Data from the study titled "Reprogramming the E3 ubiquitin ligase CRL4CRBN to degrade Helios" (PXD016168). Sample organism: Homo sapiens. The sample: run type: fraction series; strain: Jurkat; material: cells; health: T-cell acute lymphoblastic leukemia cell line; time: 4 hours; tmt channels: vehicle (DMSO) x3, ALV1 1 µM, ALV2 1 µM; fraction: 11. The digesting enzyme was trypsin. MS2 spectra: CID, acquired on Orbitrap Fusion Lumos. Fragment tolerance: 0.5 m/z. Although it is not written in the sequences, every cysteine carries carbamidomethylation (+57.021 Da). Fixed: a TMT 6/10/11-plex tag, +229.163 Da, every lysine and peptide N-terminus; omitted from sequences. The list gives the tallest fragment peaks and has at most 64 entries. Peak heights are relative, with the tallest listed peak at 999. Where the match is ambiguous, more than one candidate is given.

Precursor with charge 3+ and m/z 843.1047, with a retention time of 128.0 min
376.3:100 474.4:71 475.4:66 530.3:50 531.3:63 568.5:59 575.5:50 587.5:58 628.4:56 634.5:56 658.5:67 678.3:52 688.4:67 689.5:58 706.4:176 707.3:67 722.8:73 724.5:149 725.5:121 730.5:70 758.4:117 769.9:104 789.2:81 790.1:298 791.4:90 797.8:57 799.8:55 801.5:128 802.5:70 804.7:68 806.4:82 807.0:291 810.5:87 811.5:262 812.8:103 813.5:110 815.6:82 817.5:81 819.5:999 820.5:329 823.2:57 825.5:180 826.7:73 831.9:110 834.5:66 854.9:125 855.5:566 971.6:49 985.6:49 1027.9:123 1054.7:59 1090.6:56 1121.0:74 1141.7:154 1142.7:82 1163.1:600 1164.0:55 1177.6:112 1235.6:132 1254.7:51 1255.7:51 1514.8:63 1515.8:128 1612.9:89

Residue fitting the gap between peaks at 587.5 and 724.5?
The step is 137.0; histidine (H) has residue mass 137.1 and matches it.

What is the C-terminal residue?
Arginine, i.e. R.

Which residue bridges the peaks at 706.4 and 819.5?
gap=113.1; residue=leucine or isoleucine (L/I); residue mass=113.1

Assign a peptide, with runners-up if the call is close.
ACGSTIPPPYISSQDHIWIR
ID confidence: 99%

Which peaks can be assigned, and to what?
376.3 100 n/a
474.4 71 y3
475.4 66 n/a
530.3 50 n/a
531.3 63 n/a
568.5 59 n/a
575.5 50 n/a
587.5 58 y4
628.4 56 n/a
634.5 56 n/a
658.5 67 n/a
678.3 52 n/a
688.4 67 b5-H2O
689.5 58 n/a
706.4 176 b5
707.3 67 b5 isotope
722.8 73 n/a
724.5 149 y5
725.5 121 n/a
730.5 70 n/a
758.4 117 n/a
769.9 104 n/a
789.2 81 n/a
790.1 298 n/a
791.4 90 a6
797.8 57 n/a
799.8 55 n/a
801.5 128 b6-H2O
802.5 70 b6-H2O isotope
804.7 68 n/a
806.4 82 y13 2+
807.0 291 n/a
810.5 87 n/a
811.5 262 n/a
812.8 103 n/a
813.5 110 n/a
815.6 82 n/a
817.5 81 n/a
819.5 999 b6
820.5 329 b6 isotope
823.2 57 n/a
825.5 180 n/a
826.7 73 n/a
831.9 110 n/a
834.5 66 n/a
854.9 125 y14 2+
855.5 566 n/a
971.6 49 n/a
985.6 49 a8
1027.9 123 b17 2+
1054.7 59 y8
1090.6 56 n/a
1121.0 74 n/a
1141.7 154 y9
1142.7 82 y9 isotope
1163.1 600 n/a
1164.0 55 n/a
1177.6 112 n/a
1235.6 132 n/a
1254.7 51 y10
1255.7 51 b10-H2O
1514.8 63 y12
1515.8 128 n/a
1612.9 89 n/a

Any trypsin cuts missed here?
There are none.

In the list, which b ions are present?
b5, b6 and b17.